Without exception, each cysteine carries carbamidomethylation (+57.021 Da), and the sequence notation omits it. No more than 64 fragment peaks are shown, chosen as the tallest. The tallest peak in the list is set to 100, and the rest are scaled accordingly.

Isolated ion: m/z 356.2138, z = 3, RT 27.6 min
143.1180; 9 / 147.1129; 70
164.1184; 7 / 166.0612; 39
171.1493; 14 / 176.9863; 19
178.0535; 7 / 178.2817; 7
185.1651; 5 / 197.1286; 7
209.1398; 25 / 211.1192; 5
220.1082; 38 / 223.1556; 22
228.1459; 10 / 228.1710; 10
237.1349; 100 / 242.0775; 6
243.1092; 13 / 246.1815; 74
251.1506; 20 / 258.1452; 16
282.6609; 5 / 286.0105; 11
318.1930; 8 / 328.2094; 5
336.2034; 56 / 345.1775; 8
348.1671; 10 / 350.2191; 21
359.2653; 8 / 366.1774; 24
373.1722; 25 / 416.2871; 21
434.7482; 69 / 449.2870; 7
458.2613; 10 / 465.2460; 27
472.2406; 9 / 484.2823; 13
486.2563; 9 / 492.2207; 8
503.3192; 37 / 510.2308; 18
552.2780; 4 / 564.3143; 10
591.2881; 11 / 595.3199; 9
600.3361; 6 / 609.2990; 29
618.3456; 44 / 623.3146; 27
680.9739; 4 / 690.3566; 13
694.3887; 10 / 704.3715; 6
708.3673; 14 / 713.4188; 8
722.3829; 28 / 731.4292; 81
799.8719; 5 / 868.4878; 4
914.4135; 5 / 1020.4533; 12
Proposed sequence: VVHIDSGIVK
Estimated confidence: 0.99
Runners-up: nothing close
Theoretical neutral mass: 1065.6182 Da
Matched intensity: 68%
Protein match: Heat shock factor protein 2 (HSF2, Q03933)
Location: 73-82
Neutral mass: 1065.620 Da
Order not shown by the fragments: none
Assigned peaks:
143.1180; 9 = unassigned / 147.1129; 70 = y1
164.1184; 7 = unassigned / 166.0612; 39 = unassigned
171.1493; 14 = a2 / 176.9863; 19 = unassigned
178.0535; 7 = unassigned / 178.2817; 7 = unassigned
185.1651; 5 = unassigned / 197.1286; 7 = unassigned
209.1398; 25 = VH-CO internal / 211.1192; 5 = unassigned
220.1082; 38 = unassigned / 223.1556; 22 = HI-CO internal
228.1459; 10 = unassigned / 228.1710; 10 = y2-H2O
237.1349; 100 = VH internal / 242.0775; 6 = unassigned
243.1092; 13 = unassigned / 246.1815; 74 = y2
251.1506; 20 = HI internal / 258.1452; 16 = SGI internal
282.6609; 5 = b5²⁺ / 286.0105; 11 = unassigned
318.1930; 8 = b3-H2O / 328.2094; 5 = unassigned
336.2034; 56 = b3 / 345.1775; 8 = unassigned
348.1671; 10 = unassigned / 350.2191; 21 = VHI internal
359.2653; 8 = y3 / 366.1774; 24 = HID internal
373.1722; 25 = IDSG internal / 416.2871; 21 = y4
434.7482; 69 = y8²⁺ / 449.2870; 7 = b4
458.2613; 10 = unassigned / 465.2460; 27 = VHID internal
472.2406; 9 = unassigned / 484.2823; 13 = y9²⁺
486.2563; 9 = unassigned / 492.2207; 8 = unassigned
503.3192; 37 = y5 / 510.2308; 18 = unassigned
552.2780; 4 = unassigned / 564.3143; 10 = b5
591.2881; 11 = unassigned / 595.3199; 9 = unassigned
600.3361; 6 = y6-H2O / 609.2990; 29 = unassigned
618.3456; 44 = y6 / 623.3146; 27 = unassigned
680.9739; 4 = unassigned / 690.3566; 13 = b7-H2O
694.3887; 10 = unassigned / 704.3715; 6 = unassigned
708.3673; 14 = b7 / 713.4188; 8 = y7-H2O
722.3829; 28 = unassigned / 731.4292; 81 = y7
799.8719; 5 = unassigned / 868.4878; 4 = y8
914.4135; 5 = unassigned / 1020.4533; 12 = unassigned

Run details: The study covers Homo sapiens and Mus musculus. Sample details: genotype: JMJD5 wild type. Proteins were digested with trypsin. Acquisition: HCD on Orbitrap Fusion Lumos.